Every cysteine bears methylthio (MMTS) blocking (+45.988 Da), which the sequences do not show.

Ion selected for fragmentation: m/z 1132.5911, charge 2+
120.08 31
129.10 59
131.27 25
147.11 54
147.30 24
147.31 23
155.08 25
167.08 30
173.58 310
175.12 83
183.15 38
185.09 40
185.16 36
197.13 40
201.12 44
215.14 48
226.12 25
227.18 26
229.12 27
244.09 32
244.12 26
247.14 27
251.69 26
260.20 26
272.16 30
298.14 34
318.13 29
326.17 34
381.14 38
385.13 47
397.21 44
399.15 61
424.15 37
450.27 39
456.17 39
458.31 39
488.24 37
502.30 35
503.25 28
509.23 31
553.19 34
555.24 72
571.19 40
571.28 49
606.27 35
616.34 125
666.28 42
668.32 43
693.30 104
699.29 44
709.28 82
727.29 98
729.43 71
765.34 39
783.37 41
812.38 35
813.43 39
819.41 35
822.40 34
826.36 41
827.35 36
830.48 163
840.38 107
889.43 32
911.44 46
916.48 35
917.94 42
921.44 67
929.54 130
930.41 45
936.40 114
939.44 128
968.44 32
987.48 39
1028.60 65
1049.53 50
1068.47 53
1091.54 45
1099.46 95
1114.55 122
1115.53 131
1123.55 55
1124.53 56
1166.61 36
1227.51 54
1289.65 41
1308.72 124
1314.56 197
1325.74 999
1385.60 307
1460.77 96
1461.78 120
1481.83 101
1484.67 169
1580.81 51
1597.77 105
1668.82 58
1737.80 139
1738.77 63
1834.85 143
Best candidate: VLN[Deamidated]GPDGEGVPEAVVTLNNQIK (0.90)
Formula: C98H162N26O35
Calculated mass: 2263.1696 Da
Precursor mass error: -0.9 ppm
Bond coverage: 11 of 21
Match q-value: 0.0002
From protein: BOS complex subunit NOMO1 (Nomo1, Q6GQT9)
Protein positions: 327-348
Labelled peaks: {"y(1)-H2O": 129.10, "y(1)": 147.11, "a(2)": 185.16, "GEG internal": 244.09, "y(2)": 260.20, "PEA internal": 298.14, "VPE internal": 326.17, "N[Deamidated]GPD internal": 385.13, "VPEA internal": 397.21, "PDGE internal": 399.15, "PDGEG internal": 456.17, "y(4)": 502.30, "PDGEGV internal": 555.24, "y(5)": 616.34, "y(6)": 729.43, "b(8)-H2O": 765.34, "b(8)": 783.37, "a(9)": 812.38, "y(7)": 830.48, "b(9)": 840.38, "b(10)-H2O": 921.44, "y(8)": 929.54, "b(10)": 939.44, "y(9)": 1028.60, "y(12)-NH3": 1308.72, "y(12)": 1325.74, "y(14)": 1481.83}

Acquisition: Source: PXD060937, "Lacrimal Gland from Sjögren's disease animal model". The analysed material came from Mus musculus. Recorded for this sample: material: lacrimal gland; strain: BALB/c; health: healthy control; time: 38 weeks of age; extract: urea lysate, S-Trap tryptic digest. Enzyme: trypsin. Spectra were acquired by HCD fragmentation; the instrument was Orbitrap Fusion ETD.